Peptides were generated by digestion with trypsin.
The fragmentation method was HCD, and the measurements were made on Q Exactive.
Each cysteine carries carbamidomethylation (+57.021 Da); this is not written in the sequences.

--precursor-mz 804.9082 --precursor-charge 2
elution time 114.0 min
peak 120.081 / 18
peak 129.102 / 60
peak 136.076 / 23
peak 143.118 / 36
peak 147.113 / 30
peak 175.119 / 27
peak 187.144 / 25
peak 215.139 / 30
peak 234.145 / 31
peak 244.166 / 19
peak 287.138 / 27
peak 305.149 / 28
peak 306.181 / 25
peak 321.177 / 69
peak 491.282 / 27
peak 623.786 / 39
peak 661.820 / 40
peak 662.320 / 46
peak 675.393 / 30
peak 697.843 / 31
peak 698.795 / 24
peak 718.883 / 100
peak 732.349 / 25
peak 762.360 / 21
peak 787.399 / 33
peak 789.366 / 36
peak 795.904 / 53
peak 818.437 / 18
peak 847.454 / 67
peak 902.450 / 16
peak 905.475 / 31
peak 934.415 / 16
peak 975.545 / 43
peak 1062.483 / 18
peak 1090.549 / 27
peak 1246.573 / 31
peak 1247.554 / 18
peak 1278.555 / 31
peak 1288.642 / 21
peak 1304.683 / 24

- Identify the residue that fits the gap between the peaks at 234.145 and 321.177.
  With a residue mass of 87.032, serine (S) matches the gap of 87.032.

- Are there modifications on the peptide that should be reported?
  Yes. Present: deamidation on N2.

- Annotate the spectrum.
  147.113 [y1] | 234.145 [y2] | 321.177 [y3] | 491.282 [y5] | 675.393 [y7] | 847.454 [y9] | 975.545 [y10] | 718.883 [y15(2+)] | 762.360 [b8] | 934.415 [b10] | 1288.642 [b14] | 129.102 [y1-H2O] | 795.904 [prec-H2O(2+)]

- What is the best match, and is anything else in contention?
  GN[+0.9840]SSSSLKGDLAGISSK - 0.98

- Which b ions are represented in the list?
  b8, b10 and b14.

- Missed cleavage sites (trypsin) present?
  Number missed: 1, directly after K8.

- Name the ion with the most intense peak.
  m/z 718.883, ion y15(2+), the last 15 residues (SSSSLKGDLAGISSK), charge 2+.